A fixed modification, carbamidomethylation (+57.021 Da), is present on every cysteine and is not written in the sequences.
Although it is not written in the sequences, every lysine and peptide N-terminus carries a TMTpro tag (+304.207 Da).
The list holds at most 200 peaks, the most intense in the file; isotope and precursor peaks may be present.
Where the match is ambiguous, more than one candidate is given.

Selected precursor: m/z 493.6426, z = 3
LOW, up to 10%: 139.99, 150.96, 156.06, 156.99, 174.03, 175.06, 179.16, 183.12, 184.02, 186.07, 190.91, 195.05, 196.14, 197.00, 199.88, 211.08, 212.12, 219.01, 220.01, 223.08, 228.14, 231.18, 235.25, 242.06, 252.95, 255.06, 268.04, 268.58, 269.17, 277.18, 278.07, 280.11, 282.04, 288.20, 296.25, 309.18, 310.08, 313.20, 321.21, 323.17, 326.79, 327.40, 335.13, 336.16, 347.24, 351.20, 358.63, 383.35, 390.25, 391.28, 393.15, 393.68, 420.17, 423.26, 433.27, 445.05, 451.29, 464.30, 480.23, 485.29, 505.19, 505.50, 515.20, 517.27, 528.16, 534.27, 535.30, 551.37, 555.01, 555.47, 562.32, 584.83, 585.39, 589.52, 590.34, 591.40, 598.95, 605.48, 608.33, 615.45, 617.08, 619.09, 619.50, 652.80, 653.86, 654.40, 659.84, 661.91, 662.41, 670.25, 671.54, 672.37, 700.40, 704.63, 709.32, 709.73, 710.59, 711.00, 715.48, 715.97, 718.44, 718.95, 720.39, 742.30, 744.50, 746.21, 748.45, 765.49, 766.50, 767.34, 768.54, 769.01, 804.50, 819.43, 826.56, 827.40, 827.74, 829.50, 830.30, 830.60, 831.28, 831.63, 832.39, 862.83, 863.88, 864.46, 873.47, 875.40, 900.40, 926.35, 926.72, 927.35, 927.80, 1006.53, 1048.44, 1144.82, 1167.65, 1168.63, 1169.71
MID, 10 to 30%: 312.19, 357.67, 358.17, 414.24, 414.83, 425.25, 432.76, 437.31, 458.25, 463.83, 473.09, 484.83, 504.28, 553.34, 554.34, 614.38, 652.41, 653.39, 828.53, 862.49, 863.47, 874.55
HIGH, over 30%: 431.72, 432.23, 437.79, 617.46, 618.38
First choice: AAGLPLVQLHR, firm
PTMs: only the fixed ones
Mass error: +0.4 ppm
Intensity explained: 42%
Bond coverage: 8 of 10
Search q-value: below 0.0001
Species: Streptomyces formicae
Residues the ladder does not order: A1-G3
What each peak is: 617.46 -> b4+, 431.72 -> y7++, 618.38 -> b4+ isotope, 553.34 -> y4+, 504.28 -> b3+, 653.39 -> b10++, 357.67 -> b5++, 652.41 -> y5+, 425.25 -> y3+, 554.34 -> y4+ isotope, 862.49 -> y7+, 463.83 -> b7++, 414.24 -> b6++, 312.19 -> y2+, 827.40 -> b6+, 175.06 -> y1+, 765.49 -> y6+, 505.19 -> b3+ isotope, 326.79 -> y5++, 383.35 -> y6++, 766.50 -> y6+ isotope

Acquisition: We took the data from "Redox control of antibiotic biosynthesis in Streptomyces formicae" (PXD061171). The biological source of the sample is Streptomyces formicae. Sample conditions: material: whole-cell biomass; medium: SFM agar; time: 5 days growth. Peptides were produced with trypsin as the protease. The instrument in this experiment was Orbitrap Eclipse; ions were fragmented by CID. Low-resolution MS/MS; allow 0.5 m/z on fragment masses.